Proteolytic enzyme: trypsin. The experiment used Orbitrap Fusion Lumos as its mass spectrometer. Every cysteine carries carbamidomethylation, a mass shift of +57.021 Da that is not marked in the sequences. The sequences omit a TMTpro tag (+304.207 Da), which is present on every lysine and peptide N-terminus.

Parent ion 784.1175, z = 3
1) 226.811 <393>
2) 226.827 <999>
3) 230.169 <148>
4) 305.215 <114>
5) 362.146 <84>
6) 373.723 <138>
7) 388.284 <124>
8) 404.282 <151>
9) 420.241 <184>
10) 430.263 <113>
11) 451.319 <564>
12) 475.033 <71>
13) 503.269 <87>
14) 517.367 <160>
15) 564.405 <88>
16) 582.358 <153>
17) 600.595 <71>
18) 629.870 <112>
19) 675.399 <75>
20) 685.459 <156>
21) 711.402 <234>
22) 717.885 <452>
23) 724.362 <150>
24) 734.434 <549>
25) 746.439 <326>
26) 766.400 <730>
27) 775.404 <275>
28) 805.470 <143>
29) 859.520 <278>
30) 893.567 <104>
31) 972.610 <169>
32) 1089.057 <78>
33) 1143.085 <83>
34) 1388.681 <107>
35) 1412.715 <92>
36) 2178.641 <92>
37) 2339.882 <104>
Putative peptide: DVGVAIIGQTSSLAPADK
Confidence: good
Mods: only the fixed ones | Molecular formula: C91[13C]14H178N22[15N]4O33 | Share of listed intensity explained: 30% | Backbone bonds with an ion: 8 of 17 | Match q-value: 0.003
Annotation: {"y(1)": 451.32, "y(4)": 734.43, "y(5)": 805.47, "b(1)": 420.24, "b(4)": 675.40, "b(5)": 746.44, "b(6)": 859.52, "b(7)": 972.61, "cleaved tag": 305.22}